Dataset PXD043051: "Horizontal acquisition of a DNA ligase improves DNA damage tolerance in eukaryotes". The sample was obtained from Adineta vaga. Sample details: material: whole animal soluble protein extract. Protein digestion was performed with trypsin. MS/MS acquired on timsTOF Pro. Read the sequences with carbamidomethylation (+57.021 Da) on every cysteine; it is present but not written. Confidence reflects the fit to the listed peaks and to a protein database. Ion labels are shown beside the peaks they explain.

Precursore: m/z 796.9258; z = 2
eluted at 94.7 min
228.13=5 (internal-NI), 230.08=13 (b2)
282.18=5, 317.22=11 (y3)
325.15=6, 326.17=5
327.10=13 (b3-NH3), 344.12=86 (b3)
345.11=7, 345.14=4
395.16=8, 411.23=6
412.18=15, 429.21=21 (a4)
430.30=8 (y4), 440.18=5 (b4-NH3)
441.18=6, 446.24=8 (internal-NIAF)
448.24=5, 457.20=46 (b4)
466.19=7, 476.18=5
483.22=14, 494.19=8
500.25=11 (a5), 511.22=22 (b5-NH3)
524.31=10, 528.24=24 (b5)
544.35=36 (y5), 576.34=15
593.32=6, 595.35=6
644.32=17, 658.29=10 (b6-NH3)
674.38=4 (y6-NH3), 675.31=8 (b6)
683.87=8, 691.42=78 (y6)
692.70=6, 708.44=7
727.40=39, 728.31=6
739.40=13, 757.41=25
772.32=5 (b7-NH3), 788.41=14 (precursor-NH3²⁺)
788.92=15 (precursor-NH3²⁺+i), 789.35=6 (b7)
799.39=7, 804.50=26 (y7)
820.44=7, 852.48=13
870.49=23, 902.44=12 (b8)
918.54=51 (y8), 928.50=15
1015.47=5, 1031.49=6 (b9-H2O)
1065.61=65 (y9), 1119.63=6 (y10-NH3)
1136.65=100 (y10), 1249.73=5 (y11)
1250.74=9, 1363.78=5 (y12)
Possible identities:
#1 DNNIAFNIFNLGLK - very strong
Mods: none
Elemental formula: C73H113N19O21
Calculated mass: 1591.8358 Da
Precursor mass error: +0.8 ppm
Explained intensity: 68%
Bonds covered: 10 of 13
Observed mass: 1591.837 Da